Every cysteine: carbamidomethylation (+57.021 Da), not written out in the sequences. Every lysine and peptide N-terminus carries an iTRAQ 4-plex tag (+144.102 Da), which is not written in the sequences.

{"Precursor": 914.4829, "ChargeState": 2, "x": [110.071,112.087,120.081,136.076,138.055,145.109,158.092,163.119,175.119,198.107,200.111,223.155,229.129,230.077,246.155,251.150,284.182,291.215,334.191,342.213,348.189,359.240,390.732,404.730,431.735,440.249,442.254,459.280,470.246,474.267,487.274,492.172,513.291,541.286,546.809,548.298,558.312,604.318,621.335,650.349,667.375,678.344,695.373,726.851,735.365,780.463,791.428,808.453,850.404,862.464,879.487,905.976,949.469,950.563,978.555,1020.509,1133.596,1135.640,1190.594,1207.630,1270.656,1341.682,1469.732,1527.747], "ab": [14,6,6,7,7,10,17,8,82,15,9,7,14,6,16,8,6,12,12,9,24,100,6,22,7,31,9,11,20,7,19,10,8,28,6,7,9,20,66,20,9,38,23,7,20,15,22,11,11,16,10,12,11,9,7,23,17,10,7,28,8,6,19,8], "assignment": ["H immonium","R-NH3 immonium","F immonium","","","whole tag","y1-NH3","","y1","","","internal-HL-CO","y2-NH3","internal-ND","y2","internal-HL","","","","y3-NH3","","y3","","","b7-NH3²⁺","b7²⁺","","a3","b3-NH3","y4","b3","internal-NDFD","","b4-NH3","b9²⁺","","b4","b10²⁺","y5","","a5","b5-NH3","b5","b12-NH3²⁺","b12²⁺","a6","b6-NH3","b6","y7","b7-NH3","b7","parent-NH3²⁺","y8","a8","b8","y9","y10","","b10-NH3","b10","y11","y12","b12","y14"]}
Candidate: RGEAHLAVNDFDLAR
Conf.: 99%
Other candidates: nothing close
Mods: only the fixed ones; Mass error: +0.2 ppm; Matched intensity: 83%; Bond coverage: 13 of 14; Taxon: Mus musculus; Measured neutral mass: 1826.951 Da; Order not shown by the fragments: G2-E3

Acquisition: Taxonomy: Mus musculus. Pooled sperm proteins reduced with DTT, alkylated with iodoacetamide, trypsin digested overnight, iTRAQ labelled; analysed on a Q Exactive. Sample conditions: material: sperm; itraq mix: Cmtm4 knockout and wild type. The proteins were cleaved with trypsin. Instrument | Q Exactive.